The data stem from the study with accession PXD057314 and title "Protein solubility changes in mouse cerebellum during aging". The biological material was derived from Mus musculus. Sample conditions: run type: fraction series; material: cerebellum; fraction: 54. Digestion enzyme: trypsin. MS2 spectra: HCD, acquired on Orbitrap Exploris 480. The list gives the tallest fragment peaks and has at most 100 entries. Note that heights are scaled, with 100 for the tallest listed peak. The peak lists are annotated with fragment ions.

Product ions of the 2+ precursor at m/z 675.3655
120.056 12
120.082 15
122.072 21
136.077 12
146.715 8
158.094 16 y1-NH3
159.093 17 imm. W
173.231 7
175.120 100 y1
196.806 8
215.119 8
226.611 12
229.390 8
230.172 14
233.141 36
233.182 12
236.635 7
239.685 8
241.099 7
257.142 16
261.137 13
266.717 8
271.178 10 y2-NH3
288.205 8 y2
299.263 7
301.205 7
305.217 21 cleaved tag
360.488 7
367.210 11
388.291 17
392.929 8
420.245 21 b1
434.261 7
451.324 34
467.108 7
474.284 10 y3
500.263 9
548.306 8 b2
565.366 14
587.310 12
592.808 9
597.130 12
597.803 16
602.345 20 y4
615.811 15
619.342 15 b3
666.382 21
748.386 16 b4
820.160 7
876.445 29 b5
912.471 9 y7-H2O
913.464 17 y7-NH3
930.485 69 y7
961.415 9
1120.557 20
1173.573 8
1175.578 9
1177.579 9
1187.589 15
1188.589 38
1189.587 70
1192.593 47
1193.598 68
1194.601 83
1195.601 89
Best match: (+304.21)-DQAEQWLR (confidence 99%)
Monoisotopic mass: 1348.7060 Da
Cleavages seen: 7 of 7
Protein: Actin filament-associated protein 1-like 2 (Afap1l2, Q5DTU0)
Species: Mus musculus
Precursor neutral mass: 1348.716 Da
Order not fixed by the main ion series: none